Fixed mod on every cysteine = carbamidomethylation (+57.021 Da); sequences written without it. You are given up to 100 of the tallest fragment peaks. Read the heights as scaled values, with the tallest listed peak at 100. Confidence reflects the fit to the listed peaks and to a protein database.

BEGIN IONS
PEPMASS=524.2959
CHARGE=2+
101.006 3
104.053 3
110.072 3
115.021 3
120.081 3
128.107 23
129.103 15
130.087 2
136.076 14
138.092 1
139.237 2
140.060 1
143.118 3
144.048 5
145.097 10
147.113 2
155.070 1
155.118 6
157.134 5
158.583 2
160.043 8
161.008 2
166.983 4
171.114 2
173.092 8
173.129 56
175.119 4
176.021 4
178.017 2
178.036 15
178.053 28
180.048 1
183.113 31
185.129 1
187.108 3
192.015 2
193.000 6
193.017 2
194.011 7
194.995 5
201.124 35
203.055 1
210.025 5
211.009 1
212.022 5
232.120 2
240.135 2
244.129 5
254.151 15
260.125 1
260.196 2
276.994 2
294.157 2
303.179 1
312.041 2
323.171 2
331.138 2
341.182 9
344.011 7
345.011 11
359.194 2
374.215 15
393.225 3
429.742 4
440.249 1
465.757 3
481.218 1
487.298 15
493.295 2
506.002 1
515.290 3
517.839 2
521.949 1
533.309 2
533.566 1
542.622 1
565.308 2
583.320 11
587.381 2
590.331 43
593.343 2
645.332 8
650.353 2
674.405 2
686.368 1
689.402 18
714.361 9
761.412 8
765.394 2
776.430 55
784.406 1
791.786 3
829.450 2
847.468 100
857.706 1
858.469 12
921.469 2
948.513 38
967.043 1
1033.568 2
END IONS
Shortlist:
- VTASVGSWIK (99%)
Mods: none; Error: +1.1 ppm; Share of listed intensity explained: 57%; Cleavages seen: 8 of 9; From protein: Cell division protein FtsA (ftsA, P0ABH2); Species: Escherichia coli; Order not fixed by the main ion series: S7-W8
Matched peaks: 847.468 [y8]; 173.129 [a2]; 776.430 [y7]; 590.331 [y5]; 948.513 [y9]; 201.124 [b2]; 183.113 [b2-18]; 689.402 [y6]; 129.103 [y1-18]; 254.151 [b3-18]; 145.097 [TA-28 internal]; 341.182 [b4-18]; 173.092 [TA internal]; 244.129 [SVG internal]; 187.108 [SV internal]; 465.757 [y9-18(2+)]; 147.113 [y1]; 130.087 [y1-17]; 829.450 [y8-18]; 331.138 [GSW internal]; 359.194 [b4]; 533.309 [y4]; 260.196 [y2]; 440.249 [b5-18]; 260.125 [TAS internal]

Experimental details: Organism: Escherichia coli. The sample: strain: chi1488 (minicell-producing); material: minicells (cell poles); extract: anti-GFP pull-down of MS2-GFP-bound RNA, on-bead tryptic digest. The protease used was trypsin. Data were collected on Q Exactive Plus. The peak lists were processed by MaxQuant, which moves fragments of known charge to their 1+ m/z.